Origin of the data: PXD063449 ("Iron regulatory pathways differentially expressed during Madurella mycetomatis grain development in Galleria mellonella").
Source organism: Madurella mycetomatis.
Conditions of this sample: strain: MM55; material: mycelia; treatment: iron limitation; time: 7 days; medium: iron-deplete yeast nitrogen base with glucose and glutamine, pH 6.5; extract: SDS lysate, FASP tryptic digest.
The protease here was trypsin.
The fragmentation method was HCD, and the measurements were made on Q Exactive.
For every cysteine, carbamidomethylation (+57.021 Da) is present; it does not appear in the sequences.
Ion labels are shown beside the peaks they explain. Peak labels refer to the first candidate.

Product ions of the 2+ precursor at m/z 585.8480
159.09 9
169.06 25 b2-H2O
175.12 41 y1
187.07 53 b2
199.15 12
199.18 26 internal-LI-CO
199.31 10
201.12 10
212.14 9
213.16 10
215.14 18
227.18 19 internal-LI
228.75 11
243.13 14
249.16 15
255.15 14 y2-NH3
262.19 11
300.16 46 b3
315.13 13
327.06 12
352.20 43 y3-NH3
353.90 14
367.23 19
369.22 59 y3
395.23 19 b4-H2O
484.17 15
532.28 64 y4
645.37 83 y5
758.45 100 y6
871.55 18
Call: EGLILIYPPR (99%)
Modifications: none
Elemental formula: C56H91N13O14
Error: +0.5 ppm
Explained intensity: 73%
Organism: Madurella mycetomatis
Order not fixed by the main ion series: E1-G2